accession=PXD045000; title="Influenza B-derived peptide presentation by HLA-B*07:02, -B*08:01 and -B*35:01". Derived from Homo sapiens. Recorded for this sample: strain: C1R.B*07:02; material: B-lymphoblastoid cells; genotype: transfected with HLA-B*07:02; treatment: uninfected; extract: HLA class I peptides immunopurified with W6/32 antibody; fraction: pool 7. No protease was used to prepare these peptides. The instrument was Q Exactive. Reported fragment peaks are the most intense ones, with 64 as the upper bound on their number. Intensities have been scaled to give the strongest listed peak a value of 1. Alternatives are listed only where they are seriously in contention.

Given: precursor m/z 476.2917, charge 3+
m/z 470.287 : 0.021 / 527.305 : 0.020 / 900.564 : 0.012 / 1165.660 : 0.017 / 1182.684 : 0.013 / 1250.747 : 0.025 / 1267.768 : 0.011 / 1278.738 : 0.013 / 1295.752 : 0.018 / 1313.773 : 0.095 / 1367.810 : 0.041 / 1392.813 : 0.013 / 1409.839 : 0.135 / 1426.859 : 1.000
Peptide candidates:
* RVRDGSKIRNLL - 90%
Modified residues: none
Chemical formula: C60H111N23O17
Calculated monoisotopic mass: 1425.8528 Da
Mass error: +0.3 ppm
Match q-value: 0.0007
Measured neutral mass: 1425.853 Da
Stretches of unproven order: R1-D4, G5-N10
Annotation: 470.287 -> parent-H2O+++, 527.305 -> b_4, 900.564 -> y_8, 1165.660 -> b_10-NH3, 1182.684 -> b_10, 1267.768 -> a_11, 1278.738 -> b_11-NH3, 1295.752 -> b_11, 1426.859 -> parent